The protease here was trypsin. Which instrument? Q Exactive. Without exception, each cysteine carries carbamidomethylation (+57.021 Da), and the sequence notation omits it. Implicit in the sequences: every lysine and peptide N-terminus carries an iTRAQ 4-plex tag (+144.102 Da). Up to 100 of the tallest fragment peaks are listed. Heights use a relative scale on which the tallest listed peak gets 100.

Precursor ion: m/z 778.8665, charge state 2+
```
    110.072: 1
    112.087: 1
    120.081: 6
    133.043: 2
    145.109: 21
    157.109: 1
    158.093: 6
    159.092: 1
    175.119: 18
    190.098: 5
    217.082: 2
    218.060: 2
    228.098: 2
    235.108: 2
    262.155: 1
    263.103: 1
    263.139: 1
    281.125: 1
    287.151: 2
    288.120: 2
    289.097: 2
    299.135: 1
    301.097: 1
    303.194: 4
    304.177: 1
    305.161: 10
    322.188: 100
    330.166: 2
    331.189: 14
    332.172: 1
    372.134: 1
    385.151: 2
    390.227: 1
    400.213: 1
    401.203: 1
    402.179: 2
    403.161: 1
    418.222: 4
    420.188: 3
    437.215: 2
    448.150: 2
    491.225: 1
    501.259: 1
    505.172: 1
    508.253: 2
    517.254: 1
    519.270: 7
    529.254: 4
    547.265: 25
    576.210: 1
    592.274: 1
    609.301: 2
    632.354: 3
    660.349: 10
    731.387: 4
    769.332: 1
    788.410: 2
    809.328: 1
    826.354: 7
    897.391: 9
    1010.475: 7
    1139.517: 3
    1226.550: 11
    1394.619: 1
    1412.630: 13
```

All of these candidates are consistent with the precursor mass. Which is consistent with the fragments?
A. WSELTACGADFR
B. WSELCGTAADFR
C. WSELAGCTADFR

WSELAGCTADFR (C). A count of matched b and y ions gives 12 for A, 12 for B and 17 for C.

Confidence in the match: secure, 99%
Matched peaks:
- 112.087: immonium R-NH3
- 120.081: immonium F
- 133.043: immonium C(cam)
- 145.109: intact tag
- 157.109: y1-H2O
- 158.093: y1-NH3
- 159.092: immonium W
- 175.119: y1
- 217.082: internal SE
- 218.060: internal GC
- 235.108: internal DF-CO
- 263.103: internal DF
- 288.120: internal TAD
- 289.097: internal AGC
- 303.194: a1
- 304.177: y2-H2O
- 305.161: y2-NH3
- 322.188: y2
- 330.166: internal SEL
- 331.189: b1
- 390.227: a2
- 400.213: b2-H2O
- 401.203: internal SELA
- 402.179: internal LAGC
- 418.222: b2
- 420.188: y3-NH3
- 437.215: y3
- 448.150: internal CTAD
- 491.225: y4-NH3
- 508.253: y4
- 519.270: a3
- 529.254: b3-H2O
- 547.265: b3
- 592.274: y5-NH3
- 609.301: y5
- 632.354: a4
- 660.349: b4
- 731.387: b5
- 769.332: y6
- 788.410: b6
- 809.328: y7-NH3
- 826.354: y7
- 897.391: y8
- 1010.475: y9
- 1139.517: y10
- 1226.550: y11